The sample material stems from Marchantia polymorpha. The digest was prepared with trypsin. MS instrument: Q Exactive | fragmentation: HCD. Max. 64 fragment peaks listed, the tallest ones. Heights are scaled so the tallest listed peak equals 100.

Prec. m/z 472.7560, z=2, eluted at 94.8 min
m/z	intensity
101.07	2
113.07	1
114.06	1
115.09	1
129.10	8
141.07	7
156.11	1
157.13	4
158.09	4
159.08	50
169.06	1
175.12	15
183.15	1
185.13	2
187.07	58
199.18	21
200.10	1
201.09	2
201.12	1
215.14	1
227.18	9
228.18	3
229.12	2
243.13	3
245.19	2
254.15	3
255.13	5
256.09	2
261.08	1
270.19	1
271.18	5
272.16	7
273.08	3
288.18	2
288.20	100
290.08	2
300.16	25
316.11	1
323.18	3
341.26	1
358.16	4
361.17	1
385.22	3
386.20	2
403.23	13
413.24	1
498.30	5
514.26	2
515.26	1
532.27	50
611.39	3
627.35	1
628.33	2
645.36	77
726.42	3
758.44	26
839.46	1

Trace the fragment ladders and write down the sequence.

Precursor: m/z 472.7560; charge: 2+; neutral mass: 943.497 Da.

y series, C-terminal end first, starting from the mass of water plus a proton (19.018):
y1 175.12: +156.10 = R
y2 288.20: +113.08 = L/I
y3 403.23: +115.03 = D
y4 532.27: +129.04 = E
y5 645.36: +113.09 = L/I
y6 758.44: +113.08 = L/I
From: last y ion; to: whole peptide (MH+); difference: 186.06 = a gap consistent with W, or A + D, or E + G

b ions: N-terminus first, starting mass one proton (1.007):
b ion 187.07: +186.06 = a gap consistent with W, or A + D, or E + G
b ion 300.16: +113.09 = L/I
b ion 413.24: +113.08 = L/I

Together the steps give <186.06>LLEDLR, with each open stretch written as its mass. L is written for L/I.

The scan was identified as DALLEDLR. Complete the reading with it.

186.06 Da is DA, whose residues add up to 186.064.
Whole peptide: calculated 943.497 Da, measured 943.497.

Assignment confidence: secure, 99%
Fragment annotation:
175.12,y1 +R
288.20,y2 +L
403.23,y3 +D
532.27,y4 +E
645.36,y5 +L
323.18,y5^2+
758.44,y6 +L
187.07,b2 +DA
300.16,b3 +L
413.24,b4 +L
158.09,y1-NH3
271.18,y2-NH3
385.22,y3-H2O
386.20,y3-NH3
514.26,y4-H2O
627.35,y5-H2O
628.33,y5-NH3
169.06,b2-H2O
159.08,a2
272.16,a3
157.13,int. AL-CO
185.13,int. AL
199.18,int. LL-CO
201.12,int. DL-CO
215.14,int. LE-CO
227.18,int. LL
229.12,int. DL
243.13,int. LE
358.16,int. LED